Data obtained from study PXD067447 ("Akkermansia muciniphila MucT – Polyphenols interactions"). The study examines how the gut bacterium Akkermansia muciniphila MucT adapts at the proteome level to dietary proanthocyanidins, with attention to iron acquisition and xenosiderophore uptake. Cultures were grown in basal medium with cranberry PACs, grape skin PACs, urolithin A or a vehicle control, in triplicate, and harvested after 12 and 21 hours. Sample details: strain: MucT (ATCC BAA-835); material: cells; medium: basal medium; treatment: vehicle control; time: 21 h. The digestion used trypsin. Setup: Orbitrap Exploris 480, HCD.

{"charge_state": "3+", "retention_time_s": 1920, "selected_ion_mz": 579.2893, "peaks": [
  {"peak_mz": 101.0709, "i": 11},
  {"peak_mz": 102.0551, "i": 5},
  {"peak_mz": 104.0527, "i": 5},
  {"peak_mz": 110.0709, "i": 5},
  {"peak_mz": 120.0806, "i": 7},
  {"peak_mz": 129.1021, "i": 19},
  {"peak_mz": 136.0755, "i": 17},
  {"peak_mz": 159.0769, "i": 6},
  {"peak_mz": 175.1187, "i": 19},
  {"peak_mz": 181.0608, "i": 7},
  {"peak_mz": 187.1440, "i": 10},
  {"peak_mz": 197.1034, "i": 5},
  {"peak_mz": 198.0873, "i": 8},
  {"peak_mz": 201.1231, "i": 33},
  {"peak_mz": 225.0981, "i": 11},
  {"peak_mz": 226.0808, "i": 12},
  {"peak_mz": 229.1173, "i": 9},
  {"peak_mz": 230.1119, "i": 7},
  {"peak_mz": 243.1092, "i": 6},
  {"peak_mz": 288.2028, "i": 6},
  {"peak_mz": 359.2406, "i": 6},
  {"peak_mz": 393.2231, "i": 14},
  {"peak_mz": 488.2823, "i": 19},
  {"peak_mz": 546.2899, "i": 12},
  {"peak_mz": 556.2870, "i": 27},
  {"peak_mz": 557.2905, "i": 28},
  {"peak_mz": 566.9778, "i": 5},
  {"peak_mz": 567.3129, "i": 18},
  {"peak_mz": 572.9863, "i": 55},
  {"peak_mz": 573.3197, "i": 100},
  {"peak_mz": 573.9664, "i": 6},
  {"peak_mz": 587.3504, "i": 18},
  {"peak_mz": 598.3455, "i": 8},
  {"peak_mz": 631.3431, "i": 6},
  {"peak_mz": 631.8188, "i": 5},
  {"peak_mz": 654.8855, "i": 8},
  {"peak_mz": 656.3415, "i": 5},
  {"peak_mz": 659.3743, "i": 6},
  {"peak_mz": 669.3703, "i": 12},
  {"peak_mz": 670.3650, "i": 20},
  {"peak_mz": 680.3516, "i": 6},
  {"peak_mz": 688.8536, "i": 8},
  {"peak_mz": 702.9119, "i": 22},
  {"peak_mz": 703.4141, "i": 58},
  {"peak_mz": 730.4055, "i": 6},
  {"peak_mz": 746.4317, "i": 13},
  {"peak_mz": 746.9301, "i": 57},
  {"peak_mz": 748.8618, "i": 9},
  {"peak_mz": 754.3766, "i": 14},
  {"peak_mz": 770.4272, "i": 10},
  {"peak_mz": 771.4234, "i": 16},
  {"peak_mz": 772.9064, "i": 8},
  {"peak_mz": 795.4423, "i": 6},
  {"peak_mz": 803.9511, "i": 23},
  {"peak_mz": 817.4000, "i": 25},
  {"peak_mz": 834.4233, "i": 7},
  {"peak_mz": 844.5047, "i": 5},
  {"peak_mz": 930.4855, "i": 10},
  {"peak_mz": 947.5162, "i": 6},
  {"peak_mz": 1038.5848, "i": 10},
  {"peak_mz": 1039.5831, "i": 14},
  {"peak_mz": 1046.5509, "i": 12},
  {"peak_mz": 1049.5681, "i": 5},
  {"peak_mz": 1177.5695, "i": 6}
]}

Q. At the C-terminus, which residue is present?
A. Arginine, written R.

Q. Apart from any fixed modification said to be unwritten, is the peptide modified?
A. None.

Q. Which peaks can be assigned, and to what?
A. {"175.12": "y1", "288.20": "y2", "359.24": "y3", "488.28": "y4", "587.35": "y5", "1046.55": "y10", "631.34": "y12++", "688.85": "y13++", "754.38": "y14++", "229.12": "b2", "201.12": "a2", "102.06": "imm. E", "104.05": "imm. M"}

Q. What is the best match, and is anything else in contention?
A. DLMDSKGSDSLVEALR
Conf.: confident, 99%

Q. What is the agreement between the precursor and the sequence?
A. The theoretical m/z is 579.2892, which gives an error of +0.1 ppm.

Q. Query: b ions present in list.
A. b2.